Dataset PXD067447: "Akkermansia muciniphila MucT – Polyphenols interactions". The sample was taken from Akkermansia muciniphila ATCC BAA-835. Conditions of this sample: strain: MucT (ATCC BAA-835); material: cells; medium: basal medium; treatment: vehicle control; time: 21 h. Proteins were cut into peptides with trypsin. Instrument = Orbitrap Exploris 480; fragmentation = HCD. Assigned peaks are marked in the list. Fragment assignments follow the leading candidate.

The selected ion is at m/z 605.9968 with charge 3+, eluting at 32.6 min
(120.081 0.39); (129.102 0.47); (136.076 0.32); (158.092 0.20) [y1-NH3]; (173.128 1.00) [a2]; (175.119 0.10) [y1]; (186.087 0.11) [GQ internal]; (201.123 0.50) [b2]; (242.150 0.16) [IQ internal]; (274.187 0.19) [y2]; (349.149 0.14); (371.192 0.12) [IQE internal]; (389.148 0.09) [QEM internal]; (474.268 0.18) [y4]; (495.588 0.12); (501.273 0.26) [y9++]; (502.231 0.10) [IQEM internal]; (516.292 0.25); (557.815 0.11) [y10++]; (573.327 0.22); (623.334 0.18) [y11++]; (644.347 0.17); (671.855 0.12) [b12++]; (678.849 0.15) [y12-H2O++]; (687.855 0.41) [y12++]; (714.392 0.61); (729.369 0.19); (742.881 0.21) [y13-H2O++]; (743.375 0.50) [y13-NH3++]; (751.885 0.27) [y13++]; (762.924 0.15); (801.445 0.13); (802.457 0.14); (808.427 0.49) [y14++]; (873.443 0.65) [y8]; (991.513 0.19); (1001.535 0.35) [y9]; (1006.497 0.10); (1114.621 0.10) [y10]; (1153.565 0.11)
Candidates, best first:
  SIIQEMIKGQDVAEVR (prob. 90%)
Monoisotopic mass: 1814.9560 Da
Precursor error: +6.9 ppm
Share of listed intensity explained: 64%
Backbone bonds with an ion: 10 of 15
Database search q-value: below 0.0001
Species: Akkermansia muciniphila
Observed mass: 1814.969 Da